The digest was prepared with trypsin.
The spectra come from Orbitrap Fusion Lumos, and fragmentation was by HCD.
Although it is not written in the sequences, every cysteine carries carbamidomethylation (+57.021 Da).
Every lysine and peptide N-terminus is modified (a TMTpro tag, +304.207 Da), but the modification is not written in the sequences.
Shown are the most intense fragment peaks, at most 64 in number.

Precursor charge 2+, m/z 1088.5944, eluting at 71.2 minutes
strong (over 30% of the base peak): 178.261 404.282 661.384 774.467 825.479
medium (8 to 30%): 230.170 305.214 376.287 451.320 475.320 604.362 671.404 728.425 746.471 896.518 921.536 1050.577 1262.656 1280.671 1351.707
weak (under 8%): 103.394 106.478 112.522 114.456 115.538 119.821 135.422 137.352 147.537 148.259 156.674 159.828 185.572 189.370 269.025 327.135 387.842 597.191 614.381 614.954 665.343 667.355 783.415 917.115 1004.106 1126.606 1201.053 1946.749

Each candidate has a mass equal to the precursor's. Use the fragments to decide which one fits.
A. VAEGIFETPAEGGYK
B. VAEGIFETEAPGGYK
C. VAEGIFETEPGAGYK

B, which is VAEGIFETEAPGGYK. The matched b and y ions number 12 for A, 16 for B and 13 for C.

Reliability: 99%
Ion assignments:
* 825.479 = y5
* 404.282 = b1
* 774.467 = b5
* 661.384 = b4
* 451.320 = y1
* 896.518 = y6
* 604.362 = b3
* 475.320 = b2
* 376.287 = a1
* 305.214 = cleaved tag
* 1280.671 = b9
* 921.536 = b6
* 671.404 = y3
* 1050.577 = b7
* 1351.707 = b10
* 728.425 = y4
* 746.471 = a5
* 1262.656 = b9-H2O
* 1126.606 = y8
* 614.381 = y2